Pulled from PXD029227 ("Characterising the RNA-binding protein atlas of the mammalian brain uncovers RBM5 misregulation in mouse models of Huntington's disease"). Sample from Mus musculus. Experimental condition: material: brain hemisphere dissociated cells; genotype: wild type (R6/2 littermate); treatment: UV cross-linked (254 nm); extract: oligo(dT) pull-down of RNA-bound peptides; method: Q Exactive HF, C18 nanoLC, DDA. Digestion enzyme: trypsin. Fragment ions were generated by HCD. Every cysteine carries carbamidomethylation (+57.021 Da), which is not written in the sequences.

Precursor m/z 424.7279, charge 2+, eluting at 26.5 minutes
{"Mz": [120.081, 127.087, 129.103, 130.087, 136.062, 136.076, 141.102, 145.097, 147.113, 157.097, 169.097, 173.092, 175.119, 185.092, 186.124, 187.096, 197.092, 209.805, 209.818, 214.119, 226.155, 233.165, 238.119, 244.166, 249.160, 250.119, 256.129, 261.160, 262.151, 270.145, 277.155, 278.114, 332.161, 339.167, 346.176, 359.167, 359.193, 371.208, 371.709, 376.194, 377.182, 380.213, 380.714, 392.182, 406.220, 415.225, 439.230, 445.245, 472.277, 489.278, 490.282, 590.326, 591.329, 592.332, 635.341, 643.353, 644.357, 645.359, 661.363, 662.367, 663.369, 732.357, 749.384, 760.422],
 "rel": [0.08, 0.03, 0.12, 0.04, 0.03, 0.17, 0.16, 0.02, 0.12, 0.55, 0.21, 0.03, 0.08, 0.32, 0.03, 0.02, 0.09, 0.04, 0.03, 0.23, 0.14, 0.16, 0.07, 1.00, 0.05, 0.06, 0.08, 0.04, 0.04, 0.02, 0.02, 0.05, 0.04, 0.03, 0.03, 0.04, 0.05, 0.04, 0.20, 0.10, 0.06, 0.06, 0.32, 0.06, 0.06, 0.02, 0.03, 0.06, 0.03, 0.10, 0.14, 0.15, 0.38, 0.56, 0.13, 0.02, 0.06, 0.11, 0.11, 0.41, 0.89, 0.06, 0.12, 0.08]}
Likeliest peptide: VNYIDPK, probability 99%
Molecular formula: C39H61N9O12
Precursor mass error: -3.2 ppm
Backbone bonds with an ion: 6 of 6
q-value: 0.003
Measured neutral mass: 847.441 Da
Termini: one end was not made by the enzyme
Assignments:
mz,ion
129.103,y1-H2O
130.087,y1-NH3
136.076,imm Y
147.113,y1
186.124,a2
197.092,b2-NH3
214.119,b2
226.155,y2-H2O
244.166,y2
359.167,b3-H2O
359.193,y3
377.182,b3
392.182,internal YID
472.277,y4
635.341,y5
732.357,y6-NH3
749.384,y6